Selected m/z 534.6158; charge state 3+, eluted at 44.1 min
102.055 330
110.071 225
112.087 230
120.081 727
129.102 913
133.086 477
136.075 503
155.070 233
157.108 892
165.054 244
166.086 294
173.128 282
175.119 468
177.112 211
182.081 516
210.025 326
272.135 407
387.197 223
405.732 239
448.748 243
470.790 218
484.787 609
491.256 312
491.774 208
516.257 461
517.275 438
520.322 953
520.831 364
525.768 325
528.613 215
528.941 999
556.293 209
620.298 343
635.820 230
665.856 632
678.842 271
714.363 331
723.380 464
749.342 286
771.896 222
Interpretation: RDLRAQLEEASSAR (99%)
PTMs: none; Elemental formula: C64H112N24O24; Theoretical neutral mass: 1600.8281 Da; Error: -1.6 ppm; Explained intensity: 38%; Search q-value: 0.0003; Source protein: Alpha-internexin (INA, Q16352); Species: Homo sapiens; Cleavage: one end was not made by the enzyme; Stretches of unproven order: R1-D2, L3-L7, A10-S12
Peak identities:
175.119,y1+
491.256,y5+
620.298,y6+
749.342,y7+
665.856,y12++
272.135,b2+
491.774,b8++
556.293,b9++
678.842,b12++
714.363,b13++
157.108,y1-H2O+
528.613,p-H2O+++
528.941,p-NH3+++
102.055,Imm-E
112.087,Imm-R-NH3

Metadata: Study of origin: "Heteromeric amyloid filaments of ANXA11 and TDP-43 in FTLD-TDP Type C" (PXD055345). Organism of origin: Homo sapiens. Experimental condition: material: prefrontal cortex, sarkosyl-insoluble filament extract; clinical group: FTLD-TDP type C; extract: sarkosyl-insoluble, chymotrypsin digest; fraction: 2. The protease used was chymotrypsin. Data were collected with HCD fragmentation on Q Exactive Plus.